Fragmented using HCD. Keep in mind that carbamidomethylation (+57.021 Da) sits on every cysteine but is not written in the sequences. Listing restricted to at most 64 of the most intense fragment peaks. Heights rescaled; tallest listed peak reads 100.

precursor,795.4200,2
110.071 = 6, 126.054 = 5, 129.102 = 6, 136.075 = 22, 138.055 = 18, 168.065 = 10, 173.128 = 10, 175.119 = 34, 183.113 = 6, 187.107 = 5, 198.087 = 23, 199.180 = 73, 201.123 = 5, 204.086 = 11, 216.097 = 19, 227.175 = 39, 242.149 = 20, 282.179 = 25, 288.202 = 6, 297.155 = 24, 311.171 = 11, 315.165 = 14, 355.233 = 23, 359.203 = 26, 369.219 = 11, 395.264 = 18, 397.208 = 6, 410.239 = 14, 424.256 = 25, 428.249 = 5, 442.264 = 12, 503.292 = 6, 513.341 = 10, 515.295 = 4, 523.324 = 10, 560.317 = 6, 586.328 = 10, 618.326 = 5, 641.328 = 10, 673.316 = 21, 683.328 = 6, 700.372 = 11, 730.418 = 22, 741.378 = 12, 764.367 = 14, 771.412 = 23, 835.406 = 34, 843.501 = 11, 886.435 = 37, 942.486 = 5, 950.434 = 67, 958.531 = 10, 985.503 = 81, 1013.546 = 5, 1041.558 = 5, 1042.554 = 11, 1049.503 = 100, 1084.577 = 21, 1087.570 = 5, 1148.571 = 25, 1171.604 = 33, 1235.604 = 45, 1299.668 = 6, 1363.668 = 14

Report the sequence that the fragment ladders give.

Precursor m/z = 795.4200, charge = 2+, neutral mass = 1588.825 Da.

Take water plus a proton (19.018) as the start and read the y series from the C-terminus:
y1 175.119: +156.101 = R
y2 288.202: +113.083 = L/I
y4 503.292: +215.090 = a gap that fits N + T, or Q + S (order open)
y6 764.367: +261.075 = a gap that fits C(+57.02) + T, or M(+15.99) + N (order open)
y7 835.406: +71.039 = A
y8 950.434: +115.028 = D
y9 1049.503: +99.069 = V
y10 1148.571: +99.068 = V
y11 1235.604: +87.033 = S
y12 1363.668: +128.064 = Q
MH+ - last y ion: 226.16 = a gap consistent with L/I + L/I

b ions: N-terminus first, starting mass one proton (1.007):
b2 227.175: +226.168 = a gap consistent with L/I + L/I
b3 355.233: +128.058 = Q
b4 442.264: +87.031 = S

Result: (226.168 Da)QSVVDA(261.075 Da)(215.090 Da)LR, incomplete where a mass is shown. Any L could be I.

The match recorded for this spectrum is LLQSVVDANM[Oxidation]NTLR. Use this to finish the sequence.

226.168 = LL (calculated 226.168)
261.075 = NM[Oxidation] (calculated 261.078)
215.090 = NT (calculated 215.091)
Its calculated mass is 1588.824 Da, and the precursor gives 1588.825.

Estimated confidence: 0.99
Marked peaks: [(175.119, "y1"), (187.107, "internal SV"), (198.087, "internal QS-18"), (199.180, "a2"), (216.097, "internal QS"), (227.175, "b2"), (242.149, "internal LQ"), (288.202, "y2"), (297.155, "internal QSV-18"), (315.165, "internal QSV"), (355.233, "b3"), (424.256, "b4-18"), (428.249, "internal LQSV"), (442.264, "b4"), (503.292, "y4"), (523.324, "b5-18"), (586.328, "y5-64"), (700.372, "y6-64"), (764.367, "y6"), (771.412, "y7-64"), (835.406, "y7"), (886.435, "y8-64"), (950.434, "y8"), (985.503, "y9-64"), (1049.503, "y9"), (1084.577, "y10-64"), (1148.571, "y10"), (1171.604, "y11-64"), (1235.604, "y11"), (1299.668, "y12-64"), (1363.668, "y12")]